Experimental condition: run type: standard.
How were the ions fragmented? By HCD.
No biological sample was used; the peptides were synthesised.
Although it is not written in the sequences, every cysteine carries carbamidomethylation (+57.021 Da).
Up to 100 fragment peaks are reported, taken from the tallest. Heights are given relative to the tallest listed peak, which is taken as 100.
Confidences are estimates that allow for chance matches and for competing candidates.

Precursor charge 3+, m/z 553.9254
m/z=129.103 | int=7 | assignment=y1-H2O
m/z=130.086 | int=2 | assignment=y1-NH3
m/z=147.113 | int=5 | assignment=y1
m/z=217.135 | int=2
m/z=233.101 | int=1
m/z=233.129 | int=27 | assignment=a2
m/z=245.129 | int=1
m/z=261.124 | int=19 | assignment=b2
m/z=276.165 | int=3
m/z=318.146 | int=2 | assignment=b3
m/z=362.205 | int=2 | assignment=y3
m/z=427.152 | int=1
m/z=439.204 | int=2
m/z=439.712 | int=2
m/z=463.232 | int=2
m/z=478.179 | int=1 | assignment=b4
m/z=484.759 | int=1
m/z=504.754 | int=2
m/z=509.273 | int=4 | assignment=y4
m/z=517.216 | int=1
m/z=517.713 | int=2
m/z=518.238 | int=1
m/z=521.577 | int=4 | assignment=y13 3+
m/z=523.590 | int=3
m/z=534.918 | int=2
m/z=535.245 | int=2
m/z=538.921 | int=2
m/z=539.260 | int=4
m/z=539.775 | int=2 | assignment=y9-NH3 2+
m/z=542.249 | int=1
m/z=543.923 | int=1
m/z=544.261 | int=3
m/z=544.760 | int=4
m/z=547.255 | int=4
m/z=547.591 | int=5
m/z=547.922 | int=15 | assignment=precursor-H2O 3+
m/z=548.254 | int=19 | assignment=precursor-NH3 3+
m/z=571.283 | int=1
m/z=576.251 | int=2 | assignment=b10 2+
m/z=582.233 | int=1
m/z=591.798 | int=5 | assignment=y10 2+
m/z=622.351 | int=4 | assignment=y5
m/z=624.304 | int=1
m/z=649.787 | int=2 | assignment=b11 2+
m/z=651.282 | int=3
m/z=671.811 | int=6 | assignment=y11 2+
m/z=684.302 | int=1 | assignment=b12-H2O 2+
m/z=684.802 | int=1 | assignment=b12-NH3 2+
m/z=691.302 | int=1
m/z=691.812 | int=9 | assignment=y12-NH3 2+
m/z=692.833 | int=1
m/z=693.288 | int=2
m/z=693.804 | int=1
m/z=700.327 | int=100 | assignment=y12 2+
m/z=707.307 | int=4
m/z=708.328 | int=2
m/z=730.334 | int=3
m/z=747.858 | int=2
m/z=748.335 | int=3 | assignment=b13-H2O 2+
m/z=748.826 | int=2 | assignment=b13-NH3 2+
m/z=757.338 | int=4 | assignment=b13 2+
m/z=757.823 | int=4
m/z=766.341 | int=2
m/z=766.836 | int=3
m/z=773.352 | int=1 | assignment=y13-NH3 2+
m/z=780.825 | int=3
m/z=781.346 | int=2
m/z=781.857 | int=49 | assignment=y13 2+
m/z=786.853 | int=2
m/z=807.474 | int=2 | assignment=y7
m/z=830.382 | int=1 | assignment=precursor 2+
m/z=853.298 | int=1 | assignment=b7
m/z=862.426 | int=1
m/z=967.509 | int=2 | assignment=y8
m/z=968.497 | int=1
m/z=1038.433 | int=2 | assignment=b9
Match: PYGCSQCGKIFSQK
Assignment confidence: near certain
Not ruled out: nothing close
Calculated mass: 1658.7545 Da | Mass error: -0.1 ppm | Intensity explained: 76% | Measured neutral mass: 1658.754 Da | Stretches of unproven order: S5-Q6, G8-K9, S12-Q13